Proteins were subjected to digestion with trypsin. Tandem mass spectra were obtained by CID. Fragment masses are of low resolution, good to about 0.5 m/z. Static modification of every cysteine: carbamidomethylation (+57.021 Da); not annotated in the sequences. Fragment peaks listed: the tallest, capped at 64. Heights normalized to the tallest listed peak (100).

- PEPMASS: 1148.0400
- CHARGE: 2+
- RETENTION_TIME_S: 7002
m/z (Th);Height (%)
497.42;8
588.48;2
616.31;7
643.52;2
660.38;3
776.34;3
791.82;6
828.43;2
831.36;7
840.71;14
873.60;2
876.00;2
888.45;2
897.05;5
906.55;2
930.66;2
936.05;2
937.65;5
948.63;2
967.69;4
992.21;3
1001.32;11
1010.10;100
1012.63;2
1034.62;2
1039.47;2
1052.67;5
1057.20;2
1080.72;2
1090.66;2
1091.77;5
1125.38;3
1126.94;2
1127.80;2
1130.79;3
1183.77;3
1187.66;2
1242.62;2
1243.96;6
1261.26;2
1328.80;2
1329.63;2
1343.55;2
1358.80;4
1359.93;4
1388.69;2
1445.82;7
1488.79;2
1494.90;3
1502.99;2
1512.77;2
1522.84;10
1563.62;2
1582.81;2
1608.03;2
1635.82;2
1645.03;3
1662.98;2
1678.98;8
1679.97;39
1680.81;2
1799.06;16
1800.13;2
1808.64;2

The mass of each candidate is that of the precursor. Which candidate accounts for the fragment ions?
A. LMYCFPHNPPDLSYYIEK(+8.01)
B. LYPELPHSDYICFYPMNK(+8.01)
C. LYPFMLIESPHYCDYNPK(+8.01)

Option B, LYPELPHSDYICFYPMNK(+8.01).

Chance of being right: 99%
Assigned peaks: 497.42 -> y4; 588.48 -> a5; 643.52 -> y5-NH3; 660.38 -> y5; 840.71 -> y13++; 897.05 -> y14++; 937.65 -> b8; 967.69 -> y7; 1001.32 -> y16-H2O++; 1010.10 -> y16++; 1034.62 -> b9-H2O; 1052.67 -> b9; 1080.72 -> y8; 1091.77 -> y17++; 1328.80 -> b11; 1329.63 -> b11 13C; 1358.80 -> y10; 1445.82 -> y11; 1488.79 -> b12; 1582.81 -> y12; 1662.98 -> y13-NH3; 1679.97 -> y13; 1680.81 -> y13 13C; 1799.06 -> b14; 1800.13 -> b14 13C